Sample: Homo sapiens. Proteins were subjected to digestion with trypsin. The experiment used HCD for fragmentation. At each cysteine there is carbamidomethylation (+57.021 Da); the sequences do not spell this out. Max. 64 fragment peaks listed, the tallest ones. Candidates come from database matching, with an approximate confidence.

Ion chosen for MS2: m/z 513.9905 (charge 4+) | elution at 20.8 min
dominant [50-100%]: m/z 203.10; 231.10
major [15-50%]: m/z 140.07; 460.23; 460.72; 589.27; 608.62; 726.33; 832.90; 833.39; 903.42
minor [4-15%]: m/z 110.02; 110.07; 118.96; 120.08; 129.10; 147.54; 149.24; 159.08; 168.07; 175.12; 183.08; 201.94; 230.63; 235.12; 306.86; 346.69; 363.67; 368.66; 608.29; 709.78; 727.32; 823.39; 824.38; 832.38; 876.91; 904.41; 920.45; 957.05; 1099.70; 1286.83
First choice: TEASGSESRVEPPHENGNR
Estimated confidence: fairly high
Also possible: none found
Modifications: none; Elemental formula: C81H129N29O34; Precursor error: +3.5 ppm; Share of listed intensity explained: 60%; Cleavages seen: 8 of 18
Annotation: immonium H (110.07), internal AS (159.08), y1 (175.12), a2 (203.10), b2 (231.10), y6++ (363.67), y4 (460.23), y8++ (460.72), y5 (589.27), y17+++ (608.29), y6 (726.33), y7 (823.39), y15-NH3++ (824.38), y15++ (832.90), y8-NH3 (903.42), y8 (920.45)